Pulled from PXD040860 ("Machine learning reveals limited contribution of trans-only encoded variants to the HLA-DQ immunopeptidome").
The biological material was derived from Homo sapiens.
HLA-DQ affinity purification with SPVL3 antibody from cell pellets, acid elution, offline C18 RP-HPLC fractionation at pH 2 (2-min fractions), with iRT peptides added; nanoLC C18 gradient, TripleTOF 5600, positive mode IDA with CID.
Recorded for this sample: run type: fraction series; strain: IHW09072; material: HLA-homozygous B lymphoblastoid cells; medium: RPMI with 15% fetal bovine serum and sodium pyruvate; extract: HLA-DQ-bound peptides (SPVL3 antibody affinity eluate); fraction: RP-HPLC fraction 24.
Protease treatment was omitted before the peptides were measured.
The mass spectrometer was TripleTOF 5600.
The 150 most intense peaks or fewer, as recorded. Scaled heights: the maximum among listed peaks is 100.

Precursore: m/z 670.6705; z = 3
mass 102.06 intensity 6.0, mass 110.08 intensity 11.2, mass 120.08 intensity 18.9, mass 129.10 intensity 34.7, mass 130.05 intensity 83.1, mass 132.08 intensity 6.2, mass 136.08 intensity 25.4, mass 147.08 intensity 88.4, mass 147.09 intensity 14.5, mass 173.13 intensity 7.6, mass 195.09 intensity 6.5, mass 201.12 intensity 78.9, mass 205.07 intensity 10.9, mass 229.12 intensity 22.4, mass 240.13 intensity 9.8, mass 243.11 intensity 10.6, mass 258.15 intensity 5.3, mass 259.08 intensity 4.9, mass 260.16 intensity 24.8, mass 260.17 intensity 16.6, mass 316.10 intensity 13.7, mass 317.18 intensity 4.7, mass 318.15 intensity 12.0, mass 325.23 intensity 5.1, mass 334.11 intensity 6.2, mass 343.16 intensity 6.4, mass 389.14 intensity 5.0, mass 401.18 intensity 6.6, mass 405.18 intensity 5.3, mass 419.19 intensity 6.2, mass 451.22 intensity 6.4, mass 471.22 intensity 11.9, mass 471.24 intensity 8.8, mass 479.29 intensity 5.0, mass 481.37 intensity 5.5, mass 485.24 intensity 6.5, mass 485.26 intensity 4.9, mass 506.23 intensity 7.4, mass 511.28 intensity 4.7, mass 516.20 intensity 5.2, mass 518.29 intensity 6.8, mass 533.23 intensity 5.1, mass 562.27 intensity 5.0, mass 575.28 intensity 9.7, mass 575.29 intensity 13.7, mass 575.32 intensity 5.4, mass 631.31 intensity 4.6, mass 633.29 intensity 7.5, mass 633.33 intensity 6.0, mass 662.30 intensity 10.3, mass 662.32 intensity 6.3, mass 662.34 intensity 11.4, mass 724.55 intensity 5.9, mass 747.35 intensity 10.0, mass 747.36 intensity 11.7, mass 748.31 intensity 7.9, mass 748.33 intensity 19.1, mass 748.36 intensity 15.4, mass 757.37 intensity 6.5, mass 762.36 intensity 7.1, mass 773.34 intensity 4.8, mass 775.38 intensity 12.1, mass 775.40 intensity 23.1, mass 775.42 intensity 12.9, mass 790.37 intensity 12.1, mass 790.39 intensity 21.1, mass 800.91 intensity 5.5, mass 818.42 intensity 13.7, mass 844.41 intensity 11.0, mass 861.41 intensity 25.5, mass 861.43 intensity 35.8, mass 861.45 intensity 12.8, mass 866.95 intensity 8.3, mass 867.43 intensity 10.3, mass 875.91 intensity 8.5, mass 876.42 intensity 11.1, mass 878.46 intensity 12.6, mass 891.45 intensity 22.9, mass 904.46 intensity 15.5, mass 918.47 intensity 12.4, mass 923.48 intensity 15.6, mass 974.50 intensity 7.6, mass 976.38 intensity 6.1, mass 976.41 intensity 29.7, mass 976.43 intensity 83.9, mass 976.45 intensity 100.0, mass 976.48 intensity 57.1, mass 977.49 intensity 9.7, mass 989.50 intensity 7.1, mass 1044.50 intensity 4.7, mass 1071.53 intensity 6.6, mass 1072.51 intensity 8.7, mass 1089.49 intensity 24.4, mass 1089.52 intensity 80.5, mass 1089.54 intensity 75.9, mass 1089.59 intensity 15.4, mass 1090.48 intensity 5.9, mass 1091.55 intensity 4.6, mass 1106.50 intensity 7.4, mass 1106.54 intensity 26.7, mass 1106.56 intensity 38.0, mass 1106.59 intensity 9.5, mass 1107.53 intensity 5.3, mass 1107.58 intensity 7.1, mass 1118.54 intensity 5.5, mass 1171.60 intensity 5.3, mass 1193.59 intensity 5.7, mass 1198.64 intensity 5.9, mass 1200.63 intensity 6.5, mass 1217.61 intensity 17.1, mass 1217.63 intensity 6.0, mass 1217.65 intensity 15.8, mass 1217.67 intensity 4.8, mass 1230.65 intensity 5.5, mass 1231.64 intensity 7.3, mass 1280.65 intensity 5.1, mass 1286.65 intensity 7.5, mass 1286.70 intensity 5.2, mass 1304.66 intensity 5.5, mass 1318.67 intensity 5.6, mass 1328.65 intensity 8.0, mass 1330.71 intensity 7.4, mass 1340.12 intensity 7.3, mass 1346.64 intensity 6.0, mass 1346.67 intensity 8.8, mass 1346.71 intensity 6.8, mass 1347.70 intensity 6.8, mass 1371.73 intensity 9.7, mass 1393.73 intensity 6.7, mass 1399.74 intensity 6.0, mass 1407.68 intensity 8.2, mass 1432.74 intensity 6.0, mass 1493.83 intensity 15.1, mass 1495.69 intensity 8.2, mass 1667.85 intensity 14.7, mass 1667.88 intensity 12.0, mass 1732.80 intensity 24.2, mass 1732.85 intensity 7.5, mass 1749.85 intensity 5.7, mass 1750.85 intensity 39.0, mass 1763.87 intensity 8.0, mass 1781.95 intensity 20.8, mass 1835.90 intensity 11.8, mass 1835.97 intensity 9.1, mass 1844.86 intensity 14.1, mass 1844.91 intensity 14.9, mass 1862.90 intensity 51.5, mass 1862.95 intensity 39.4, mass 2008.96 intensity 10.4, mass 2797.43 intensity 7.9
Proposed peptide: DLNQYRADIKEM(ox)GLSLQ
Confidence: 99%
Other candidates: none in contention
Modifications: oxidation on M12
Molecular formula: C85H140N24O30S
Calculated monoisotopic mass: 2008.9888 Da
Precursor error: +0.4 ppm
Explained intensity: 41%
Cleavages seen: 12 of 16
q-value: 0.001
Peaks accounted for:
976.45 → b8
147.08 → y1
130.05 → y1-17
201.12 → a2
1089.54 → b9
1750.85 → b15
861.43 → b7
136.08 → immonium Y
260.16 → y2
891.45 → y15^2
229.12 → b2
790.39 → b6
1217.61 → b10
923.48 → b16-18^2
904.46 → y8-17
1667.85 → y14
575.29 → y10^2
316.10 → EM(ox)G-18 internal
775.38 → y7-18
318.15 → M(ox)GL internal
471.22 → b4
747.36 → b12^2
876.42 → b15^2 13C
844.41 → b7-17
205.07 → M(ox)G internal
243.11 → NQ internal
867.43 → b15-17^2
1346.67 → b11
1072.51 → b9-17
875.91 → b15^2
866.95 → b15-18^2
1763.87 → y15-18
1328.65 → b11-18
1732.85 → b15-18
506.23 → YRAD internal
1071.53 → b9-18
1200.63 → b10-17
343.16 → b3
334.11 → EM(ox)G internal
102.06 → immonium E
1318.67 → a11
405.18 → KEM(ox) internal
562.27 → NQYR internal
773.34 → b6-17